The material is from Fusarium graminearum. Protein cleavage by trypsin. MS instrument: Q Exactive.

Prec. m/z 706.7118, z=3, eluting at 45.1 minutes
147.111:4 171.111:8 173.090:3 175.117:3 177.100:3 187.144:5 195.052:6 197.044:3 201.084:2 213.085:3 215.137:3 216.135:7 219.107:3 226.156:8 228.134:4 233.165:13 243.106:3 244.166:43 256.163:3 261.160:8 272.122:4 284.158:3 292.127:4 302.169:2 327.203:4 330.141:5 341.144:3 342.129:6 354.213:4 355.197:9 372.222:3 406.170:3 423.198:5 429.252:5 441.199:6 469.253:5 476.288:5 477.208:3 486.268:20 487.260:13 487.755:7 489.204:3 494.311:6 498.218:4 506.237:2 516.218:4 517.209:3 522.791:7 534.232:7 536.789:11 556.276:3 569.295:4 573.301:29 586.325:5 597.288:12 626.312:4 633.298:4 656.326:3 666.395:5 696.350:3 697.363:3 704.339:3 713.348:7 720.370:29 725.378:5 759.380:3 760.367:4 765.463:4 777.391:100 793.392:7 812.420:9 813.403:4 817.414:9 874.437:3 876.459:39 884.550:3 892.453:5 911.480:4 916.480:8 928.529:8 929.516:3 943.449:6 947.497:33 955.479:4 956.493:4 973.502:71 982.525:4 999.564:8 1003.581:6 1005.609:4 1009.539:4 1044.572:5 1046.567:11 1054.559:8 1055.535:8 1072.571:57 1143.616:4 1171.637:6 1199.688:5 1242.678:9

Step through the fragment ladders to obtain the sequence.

Precursor m/z 706.7118 at 3+ works out to 2117.114 Da neutral mass.

y series (read from the C-terminus; start 19.018, water plus a proton):
y1 147.111: +128.093 = K
y2 244.166: +97.055 = P
y3 372.222: +128.056 = Q
y(n) 486.268: +114.046 = tentatively N, or G + G
y(n) 573.301: +87.033 = S
y(n) 720.370: +147.069 = F
y(n) 777.391: +57.021 = G
y(n) 876.459: +99.068 = V
y(n) 947.497: +71.038 = A
y(n) 1046.567: +99.070 = V
From the end of the y ladder to the whole peptide (MH+): 1071.55 = residues left unassigned

For the b series, read from the N-terminus and start from a proton (1.007):
b2 261.160: +260.153 = possibly F + L/I
b4 476.288: +215.128 = possibly K + S
b(n) 817.414: +341.126 = residues left unassigned
b(n) 916.480: +99.066 = V
b(n) 973.502: +57.022 = G
b(n) 1072.571: +99.069 = V
b(n) 1171.637: +99.066 = V
b(n) 1242.678: +71.041 = A

The steps fix (260.153 Da)(215.128 Da)(341.126 Da)VGVVAVGFS(114.046 Da)QPK, where a mass stands for residues that they leave open.

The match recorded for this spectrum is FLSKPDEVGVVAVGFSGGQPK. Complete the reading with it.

FL weighs 260.152, for the gap of 260.153.
SK weighs 215.127, for the gap of 215.128.
PDE weighs 341.122, for the gap of 341.126.
GG weighs 114.043, for the gap of 114.046.
Total: 2117.116 Da calculated, 2117.114 Da from the precursor.

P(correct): 0.99
Labelled peaks:
* 147.111 = y1
* 216.135 = SK internal
* 226.156 = y2-H2O
* 228.134 = AVG internal
* 233.165 = a2
* 244.166 = y2
* 261.160 = b2
* 292.127 = GFS internal
* 327.203 = GVVA internal
* 330.141 = SGGQ internal
* 342.129 = PDE internal
* 354.213 = y3-H2O
* 355.197 = y3-NH3
* 372.222 = y3
* 441.199 = PDEV internal
* 476.288 = b4
* 486.268 = y5
* 498.218 = PDEVG internal
* 536.789 = b10++
* 556.276 = y6-NH3
* 573.301 = y6
* 586.325 = b11++
* 597.288 = PDEVGV internal
* 720.370 = y7
* 759.380 = y8-H2O
* 760.367 = y8-NH3
* 777.391 = y8
* 817.414 = b7
* 876.459 = y9
* 916.480 = b8
* 947.497 = y10
* 973.502 = b9
* 1044.572 = a10
* 1046.567 = y11
* 1054.559 = b10-H2O
* 1055.535 = b10-NH3
* 1072.571 = b10
* 1171.637 = b11
* 1242.678 = b12